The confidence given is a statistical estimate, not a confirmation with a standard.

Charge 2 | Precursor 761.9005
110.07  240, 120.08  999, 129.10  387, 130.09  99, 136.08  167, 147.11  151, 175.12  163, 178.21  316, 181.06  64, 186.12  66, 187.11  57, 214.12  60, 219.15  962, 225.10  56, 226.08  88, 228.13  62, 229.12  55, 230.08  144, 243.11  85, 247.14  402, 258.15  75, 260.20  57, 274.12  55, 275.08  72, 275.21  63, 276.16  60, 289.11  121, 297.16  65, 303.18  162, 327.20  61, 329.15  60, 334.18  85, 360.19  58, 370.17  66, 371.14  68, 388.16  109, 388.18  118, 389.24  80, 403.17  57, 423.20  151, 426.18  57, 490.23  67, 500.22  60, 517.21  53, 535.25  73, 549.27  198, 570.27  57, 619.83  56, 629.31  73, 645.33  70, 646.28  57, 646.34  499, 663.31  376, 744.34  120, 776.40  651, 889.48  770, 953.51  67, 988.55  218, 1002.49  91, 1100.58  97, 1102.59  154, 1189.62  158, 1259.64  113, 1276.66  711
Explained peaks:
147.11 → y1
276.16 → y2
389.24 → y3
549.27 → y4
663.31 → y5
776.40 → y6
889.48 → y7
988.55 → y8
1102.59 → y9
1189.62 → y10
1276.66 → y11
247.14 → b2
334.18 → b3
535.25 → b5
129.10 → y1-18
130.09 → y1-17
258.15 → y2-18
1259.64 → y11-17
219.15 → a2
186.12 → int. NV-28
187.11 → int. VS
214.12 → int. NV
228.13 → int. LN
274.12 → int. C[Carbamidomethyl]L
275.08 → int. NC[Carbamidomethyl]
289.11 → int. SSN
327.20 → int. NVI
388.16 → int. LNC[Carbamidomethyl]
388.18 → int. VSSN
403.17 → int. C[Carbamidomethyl]LE
517.21 → int. NC[Carbamidomethyl]LE
120.08 → Imm-F
Proposed sequence: FVSSNVILNC[Carbamidomethyl]LEK
Est. probability: 99%
PTMs: carbamidomethylation on C10
Elemental formula: C67H111N17O21S
Precursor error: +0.2 ppm
Intensity explained: 68%
Cleavages seen: 11 of 12
Observed mass: 1521.786 Da

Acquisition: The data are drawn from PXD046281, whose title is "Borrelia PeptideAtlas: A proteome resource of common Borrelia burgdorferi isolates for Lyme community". Taxonomy: Borreliella burgdorferi. The sample: run type: fraction series; strain: B31-5A4; extract: total proteome, high pH reversed-phase fractionation; fraction: fraction 7.